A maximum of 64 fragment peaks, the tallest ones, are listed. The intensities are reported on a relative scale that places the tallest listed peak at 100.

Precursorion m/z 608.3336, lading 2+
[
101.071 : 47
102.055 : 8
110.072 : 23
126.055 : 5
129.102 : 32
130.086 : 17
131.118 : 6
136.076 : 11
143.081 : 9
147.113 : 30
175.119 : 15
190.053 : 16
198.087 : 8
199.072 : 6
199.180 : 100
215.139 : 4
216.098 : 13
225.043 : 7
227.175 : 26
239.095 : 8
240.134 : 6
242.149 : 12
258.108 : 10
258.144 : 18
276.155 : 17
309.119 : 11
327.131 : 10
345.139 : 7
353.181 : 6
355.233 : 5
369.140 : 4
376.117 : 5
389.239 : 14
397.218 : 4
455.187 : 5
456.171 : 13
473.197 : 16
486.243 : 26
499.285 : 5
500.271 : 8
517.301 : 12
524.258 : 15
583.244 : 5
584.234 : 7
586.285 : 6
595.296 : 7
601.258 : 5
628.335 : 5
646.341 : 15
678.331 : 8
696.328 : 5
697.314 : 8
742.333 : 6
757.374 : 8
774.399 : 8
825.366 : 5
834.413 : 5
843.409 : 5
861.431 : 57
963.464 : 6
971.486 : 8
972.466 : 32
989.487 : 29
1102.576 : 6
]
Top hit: LLQSQEQIEK (firm)
Calculated mass: 1214.6507 Da; Mass error: +1.6 ppm; Share of listed intensity explained: 70%; Cleavages seen: 9 of 9; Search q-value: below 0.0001; Protein match: Structural maintenance of chromosomes protein 5 (SMC5, Q8IPT2); Location: 270-279; Taxon: Drosophila melanogaster
Assigned peaks:
- Q immonium, 101.071
- E immonium, 102.055
- y1-H2O, 129.102
- y1-NH3, 130.086
- y1, 147.113
- internal QS-H2O, 198.087
- a2, 199.180
- internal QS, 216.098
- b2, 227.175
- internal LQ, 242.149
- internal QE, 258.108
- y2-H2O, 258.144
- y2, 276.155
- internal SQE-H2O, 327.131
- internal SQE, 345.139
- b3, 355.233
- y3, 389.239
- internal QSQE, 473.197
- y8-H2O++, 486.243
- y4-H2O, 499.285
- y4-NH3, 500.271
- y4, 517.301
- y5-H2O, 628.335
- y5, 646.341
- y6-NH3, 757.374
- y6, 774.399
- y7, 861.431
- y8-H2O, 971.486
- y8-NH3, 972.466
- y8, 989.487
- y9, 1102.576

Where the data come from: Sample species: Drosophila melanogaster. The digestion used trypsin. MS instrument: Q Exactive | fragmentation: HCD.